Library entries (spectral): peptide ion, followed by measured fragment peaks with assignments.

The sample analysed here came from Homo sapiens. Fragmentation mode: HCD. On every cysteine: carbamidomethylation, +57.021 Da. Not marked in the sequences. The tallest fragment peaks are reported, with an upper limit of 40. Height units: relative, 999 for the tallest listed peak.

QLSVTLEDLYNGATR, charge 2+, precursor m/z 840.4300
pk 120.081 148
pk 129.102 158
pk 136.076 126 imm Y
pk 147.113 107
pk 159.113 101
pk 175.119 294 y1
pk 183.112 105 int(LS-H2O)
pk 183.149 134
pk 187.144 124 int(TL-CO)
pk 197.129 171 int(TL-H2O)
pk 201.123 120 int(LS)
pk 214.155 299 a2
pk 215.140 124 int(TL)
pk 229.118 96 int(DL)
pk 242.149 132 b2
pk 276.167 96 y2
pk 311.171 136 b3-H2O
pk 329.184 114 b3
pk 443.140 98
pk 494.261 309
pk 512.276 107 b5-NH3
pk 514.170 124
pk 518.268 131 y5
pk 681.328 350 y6
pk 732.395 162
pk 794.406 362 y7
pk 831.424 553 prec-H2O^2+
pk 832.438 108
pk 863.463 139
pk 909.443 637 y8
pk 1038.496 590 y9
pk 1039.482 279
pk 1079.784 99
pk 1151.575 444 y10
pk 1252.614 999 y11
pk 1253.641 424
pk 1264.623 165
pk 1351.685 121 y12
pk 1438.733 546 y13
pk 1439.714 131
Probability correct: 99%